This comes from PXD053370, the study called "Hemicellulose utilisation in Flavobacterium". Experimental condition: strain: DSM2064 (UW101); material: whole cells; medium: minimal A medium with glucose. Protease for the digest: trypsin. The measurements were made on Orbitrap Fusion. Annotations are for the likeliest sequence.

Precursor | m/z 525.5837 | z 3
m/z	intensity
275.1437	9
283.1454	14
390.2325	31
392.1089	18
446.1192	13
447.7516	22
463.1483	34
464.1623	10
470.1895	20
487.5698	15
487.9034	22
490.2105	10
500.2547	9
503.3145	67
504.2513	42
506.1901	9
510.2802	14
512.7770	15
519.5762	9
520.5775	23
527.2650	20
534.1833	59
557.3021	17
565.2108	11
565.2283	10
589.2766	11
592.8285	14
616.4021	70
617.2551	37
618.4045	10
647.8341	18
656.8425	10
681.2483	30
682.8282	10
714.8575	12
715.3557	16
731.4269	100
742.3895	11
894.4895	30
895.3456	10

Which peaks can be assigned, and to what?
- y3, 390.2325
- y4, 503.3145
- y5, 616.4021
- y6, 731.4269
- y7, 894.4895
- y7 2+, 447.7516
- y11 2+, 656.8425
- b3, 392.1089
- b4, 463.1483
- b5, 534.1833
- b6, 681.2483
- y8-NH3 2+, 512.7770
- y11-H2O 2+, 647.8341
- b5-CH4SO, 470.1895
- b6-CH4SO, 617.2551
- b8-CH4SO, 895.3456
- a5, 506.1901
- precursor-CH4SO 3+, 504.2513
- precursor-H2O 3+, 519.5762

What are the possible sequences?
* M[Oxidation]DEAAFYDLIDKK | 99%

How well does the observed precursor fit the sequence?
The m/z calculates to 525.5851, so the error is -2.6 ppm.

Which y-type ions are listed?
y3, y4, y5, y6, y7 and y11.

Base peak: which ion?
The peak at m/z 731.4269 is the ion y6, which here means the last 6 residues (DLIDKK), charge 1+.

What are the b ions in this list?
b3, b4, b5 and b6.